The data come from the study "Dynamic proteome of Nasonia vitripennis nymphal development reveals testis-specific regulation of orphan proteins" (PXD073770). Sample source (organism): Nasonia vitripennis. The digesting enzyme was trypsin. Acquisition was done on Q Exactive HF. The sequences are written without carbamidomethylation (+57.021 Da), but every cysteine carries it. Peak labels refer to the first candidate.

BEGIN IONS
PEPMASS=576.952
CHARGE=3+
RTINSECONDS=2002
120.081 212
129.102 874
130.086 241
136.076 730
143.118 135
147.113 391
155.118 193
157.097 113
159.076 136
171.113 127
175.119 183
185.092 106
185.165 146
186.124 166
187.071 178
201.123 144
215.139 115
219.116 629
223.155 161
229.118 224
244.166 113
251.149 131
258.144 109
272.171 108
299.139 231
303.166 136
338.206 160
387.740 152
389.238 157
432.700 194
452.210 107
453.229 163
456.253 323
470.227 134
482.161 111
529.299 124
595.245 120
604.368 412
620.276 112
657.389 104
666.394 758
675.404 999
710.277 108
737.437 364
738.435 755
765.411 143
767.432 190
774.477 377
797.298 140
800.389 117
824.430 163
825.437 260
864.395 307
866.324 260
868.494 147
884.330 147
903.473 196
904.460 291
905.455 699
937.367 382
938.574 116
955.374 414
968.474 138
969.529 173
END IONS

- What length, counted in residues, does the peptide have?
  16 amino acid residues.

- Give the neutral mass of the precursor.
  The m/z less the proton mass (1.00728), all multiplied by 3, is 1727.834 Da.

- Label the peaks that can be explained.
  y6 675.404, y1-H2O 129.102, b9 955.374, y5 604.368, y1 147.113, b9-H2O 937.367, y7 774.477, b8-H2O 866.324, y1-NH3 130.086, y6²⁺ 338.206, y3 389.238, y7²⁺ 387.740, b8 884.330, b7 797.298, b5 595.245, b4 482.161, y2-H2O 258.144, b6 710.277, y6-H2O 657.389

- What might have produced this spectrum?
  1) NDDHLDSSAVASKLEK (almost certain, 99%)

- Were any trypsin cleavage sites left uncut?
  The enzyme failed to cut after K13, giving a count of 1.

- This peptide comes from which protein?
  Protein phosphatase inhibitor 2 (A0A7M7Q3A1), residues 70 to 85.

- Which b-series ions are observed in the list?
  b4, b5, b6, b7, b8 and b9.

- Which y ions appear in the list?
  y1, y3, y5, y6 and y7.